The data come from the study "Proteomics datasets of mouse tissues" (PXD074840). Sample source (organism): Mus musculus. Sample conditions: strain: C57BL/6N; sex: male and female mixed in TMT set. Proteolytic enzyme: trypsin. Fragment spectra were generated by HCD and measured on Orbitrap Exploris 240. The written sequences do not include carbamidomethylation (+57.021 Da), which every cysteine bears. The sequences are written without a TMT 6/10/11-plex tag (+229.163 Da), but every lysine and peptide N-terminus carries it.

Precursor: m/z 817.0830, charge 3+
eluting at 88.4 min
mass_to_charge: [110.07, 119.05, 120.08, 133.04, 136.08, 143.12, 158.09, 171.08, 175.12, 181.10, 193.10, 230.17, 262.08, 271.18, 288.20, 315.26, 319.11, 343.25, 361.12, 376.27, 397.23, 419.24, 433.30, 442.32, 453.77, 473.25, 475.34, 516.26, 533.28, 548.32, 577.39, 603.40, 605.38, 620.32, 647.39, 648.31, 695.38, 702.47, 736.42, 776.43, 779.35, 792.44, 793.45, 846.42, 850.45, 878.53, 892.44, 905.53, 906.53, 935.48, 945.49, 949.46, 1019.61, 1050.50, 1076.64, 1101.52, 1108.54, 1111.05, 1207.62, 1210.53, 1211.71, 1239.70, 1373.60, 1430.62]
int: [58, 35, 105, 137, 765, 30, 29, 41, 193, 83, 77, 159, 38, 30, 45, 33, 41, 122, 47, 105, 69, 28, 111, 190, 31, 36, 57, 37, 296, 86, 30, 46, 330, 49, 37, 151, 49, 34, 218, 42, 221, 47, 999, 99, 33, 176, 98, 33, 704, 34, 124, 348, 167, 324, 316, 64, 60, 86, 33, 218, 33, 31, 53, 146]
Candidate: LVYMGLLGYCTGLMDNMLR - 0.99
Formula: C105[13C]4H178N25[15N]O29S4
Error: +1.3 ppm
Explained intensity: 79%
Bonds covered: 18 of 18
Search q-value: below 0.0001
From protein: NADH dehydrogenase [ubiquinone] 1 subunit C2 (Ndufc2, Q9CQ54)
Position in protein: 31-49
Observed mass: 2448.227 Da
Matched peaks: 793.45 -> b5 | 136.08 -> immonium Y | 906.53 -> b6 | 949.46 -> y8 | 605.38 -> b3 | 1050.50 -> y9 | 1076.64 -> b8 | 533.28 -> y4 | 779.35 -> y6 | 736.42 -> b4 | 1210.53 -> y10 | 175.12 -> y1 | 442.32 -> b2 | 878.53 -> a6 | 1019.61 -> b7 | 230.17 -> whole tag | 648.31 -> y5 | 1430.62 -> y12 | 133.04 -> immonium C(cam) | 343.25 -> b1 | 892.44 -> y7 | 1373.60 -> y11 | 361.12 -> int(MDN) | 288.20 -> y2 | 319.11 -> int(CTG) | 262.08 -> int(CT) | 516.26 -> y4-NH3 | 1211.71 -> a9 | 315.26 -> a1 | 1239.70 -> b9 | 271.18 -> y2-NH3 | 577.39 -> a3 | 158.09 -> y1-NH3 | 419.24 -> y3